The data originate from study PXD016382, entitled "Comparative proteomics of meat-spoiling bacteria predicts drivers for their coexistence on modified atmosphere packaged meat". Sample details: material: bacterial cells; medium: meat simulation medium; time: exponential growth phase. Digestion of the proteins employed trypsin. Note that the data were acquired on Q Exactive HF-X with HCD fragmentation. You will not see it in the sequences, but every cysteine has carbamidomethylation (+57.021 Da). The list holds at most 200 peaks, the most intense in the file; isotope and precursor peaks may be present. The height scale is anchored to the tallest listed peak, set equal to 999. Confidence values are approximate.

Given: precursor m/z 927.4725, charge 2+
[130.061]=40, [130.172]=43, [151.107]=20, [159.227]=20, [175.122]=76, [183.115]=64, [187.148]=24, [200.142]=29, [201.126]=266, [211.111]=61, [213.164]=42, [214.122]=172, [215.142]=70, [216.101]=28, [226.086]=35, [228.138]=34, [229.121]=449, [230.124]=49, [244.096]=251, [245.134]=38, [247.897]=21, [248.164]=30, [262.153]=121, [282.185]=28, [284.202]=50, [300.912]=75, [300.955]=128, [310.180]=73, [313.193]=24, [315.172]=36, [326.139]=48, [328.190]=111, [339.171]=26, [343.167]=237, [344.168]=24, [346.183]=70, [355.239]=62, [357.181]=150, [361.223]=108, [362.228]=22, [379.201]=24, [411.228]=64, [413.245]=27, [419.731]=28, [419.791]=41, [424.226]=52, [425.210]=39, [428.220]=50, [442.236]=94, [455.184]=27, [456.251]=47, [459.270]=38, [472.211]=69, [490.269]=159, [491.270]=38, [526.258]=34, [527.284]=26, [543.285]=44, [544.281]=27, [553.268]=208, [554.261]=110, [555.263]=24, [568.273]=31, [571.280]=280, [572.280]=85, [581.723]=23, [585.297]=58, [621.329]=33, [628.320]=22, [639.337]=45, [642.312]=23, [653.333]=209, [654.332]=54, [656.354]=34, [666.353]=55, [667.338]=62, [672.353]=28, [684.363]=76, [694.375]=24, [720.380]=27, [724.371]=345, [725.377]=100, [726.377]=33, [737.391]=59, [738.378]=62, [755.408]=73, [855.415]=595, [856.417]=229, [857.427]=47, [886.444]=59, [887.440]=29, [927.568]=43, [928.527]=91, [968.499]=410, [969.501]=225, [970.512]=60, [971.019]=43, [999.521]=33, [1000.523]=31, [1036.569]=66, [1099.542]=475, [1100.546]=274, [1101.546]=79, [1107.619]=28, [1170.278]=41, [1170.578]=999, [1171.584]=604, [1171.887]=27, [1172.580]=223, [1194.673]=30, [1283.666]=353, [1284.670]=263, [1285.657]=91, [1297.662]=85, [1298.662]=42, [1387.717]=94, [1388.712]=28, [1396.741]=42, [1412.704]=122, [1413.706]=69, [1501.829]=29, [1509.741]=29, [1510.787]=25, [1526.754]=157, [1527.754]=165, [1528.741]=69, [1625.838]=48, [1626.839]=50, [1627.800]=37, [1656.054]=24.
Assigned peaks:
y1+ +R	175.122
y2+ +S	262.153
y3+ +V	361.223
y4+ +E	490.269
y5+ +Y	653.333
y6+ +A	724.371
y7+ +M	855.415
y8+ +L	968.499
y9+ +M	1099.542
y10+ +A	1170.578
y11+ +I	1283.666
y12+ +E	1412.704
y13+ +N	1526.754
y14+ +V	1625.838
b2+ +EV	229.121
b3+ +V	328.190
b4+ +N	442.236
b5+ +E	571.280
b6+ +I	684.363
b7+ +A	755.408
b8+ +M	886.444
b9+ +L	999.521
y13-NH3+	1509.741
b2-H2O+	211.111
b3-H2O+	310.180
b4-H2O+	424.226
b4-NH3+	425.210
b5-H2O+	553.268
b6-H2O+	666.353
b6-NH3+	667.338
b7-H2O+	737.391
b7-NH3+	738.378
a2+	201.126
a5+	543.285
int. VN	214.122
int. NE-CO	216.101
int. NE-H2O	226.086
int. NE	244.096
int. ML	245.134
int. VVN	313.193
int. NEI-H2O	339.171
int. VNE	343.167
int. NEI	357.181
int. NEIA	428.220
int. VNEI	456.251
b2+ isotope	230.124
int. VNE isotope	344.168
y3+ isotope	362.228
y4+ isotope	491.270
b5+ isotope	572.280
y5+ isotope	654.332
y6+ isotope	725.377
y6+ 2nd isotope	726.377
y7+ isotope	856.417
y7+ 2nd isotope	857.427
b8+ isotope	887.440
y8+ isotope	969.501
y8+ 2nd isotope	970.512
b9+ isotope	1000.523
y9+ isotope	1100.546
y9+ 2nd isotope	1101.546
y10+ isotope	1171.584
y10+ 2nd isotope	1172.580
y11+ isotope	1284.670
y12+ isotope	1413.706
y13+ isotope	1527.754
y14+ isotope	1626.839
Putative peptide: EVVNEIAMLMAYEVSR 99%
Calculated monoisotopic mass: 1852.9063 Da; Intensity explained: 79%; Measured neutral mass: 1852.930 Da